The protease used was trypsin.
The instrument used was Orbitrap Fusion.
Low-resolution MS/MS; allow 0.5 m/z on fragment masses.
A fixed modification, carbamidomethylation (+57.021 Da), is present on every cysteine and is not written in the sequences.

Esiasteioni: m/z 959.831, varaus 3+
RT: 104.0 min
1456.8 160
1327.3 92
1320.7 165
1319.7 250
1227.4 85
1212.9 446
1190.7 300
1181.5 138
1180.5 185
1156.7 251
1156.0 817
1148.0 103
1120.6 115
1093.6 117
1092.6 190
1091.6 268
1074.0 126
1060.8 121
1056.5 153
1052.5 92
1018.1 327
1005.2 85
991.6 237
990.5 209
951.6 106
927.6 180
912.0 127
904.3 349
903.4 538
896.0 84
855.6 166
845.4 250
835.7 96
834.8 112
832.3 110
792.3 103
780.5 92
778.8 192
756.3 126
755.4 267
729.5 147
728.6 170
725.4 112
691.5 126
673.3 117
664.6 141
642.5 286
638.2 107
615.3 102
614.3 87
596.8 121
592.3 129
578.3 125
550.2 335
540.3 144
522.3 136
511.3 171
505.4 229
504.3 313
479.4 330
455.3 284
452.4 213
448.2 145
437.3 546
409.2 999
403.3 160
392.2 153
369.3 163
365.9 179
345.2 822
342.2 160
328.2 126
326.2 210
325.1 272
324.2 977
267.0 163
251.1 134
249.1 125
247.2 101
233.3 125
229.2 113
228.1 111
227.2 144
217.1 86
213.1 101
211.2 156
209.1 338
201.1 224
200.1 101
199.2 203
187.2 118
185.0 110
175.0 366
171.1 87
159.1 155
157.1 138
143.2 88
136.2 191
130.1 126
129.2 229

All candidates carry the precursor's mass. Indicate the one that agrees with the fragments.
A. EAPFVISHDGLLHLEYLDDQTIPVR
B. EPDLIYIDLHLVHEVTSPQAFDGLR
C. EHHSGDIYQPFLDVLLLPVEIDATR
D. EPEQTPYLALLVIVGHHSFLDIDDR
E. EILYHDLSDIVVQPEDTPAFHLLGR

B, sequence EPDLIYIDLHLVHEVTSPQAFDGLR. b and y ion matches: 3 for A, 18 for B, 2 for C, 4 for D and 6 for E.

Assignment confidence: confident
What each peak is:
136.2 → Y immonium
175.0 → y1
199.2 → a2
209.1 → b2-H2O
227.2 → b2
324.2 → b3-H2O
328.2 → y3-NH3
342.2 → b3
345.2 → y3
437.3 → b4-H2O
452.4 → y8 2+
455.3 → b4
550.2 → b5-H2O
903.4 → y8
904.3 → y8 isotope
990.5 → y9
1074.0 → y19 2+
1091.6 → y10
1092.6 → y10 isotope
1156.0 → y20 2+
1190.7 → y11
1319.7 → y12
1320.7 → y12 isotope
1456.8 → y13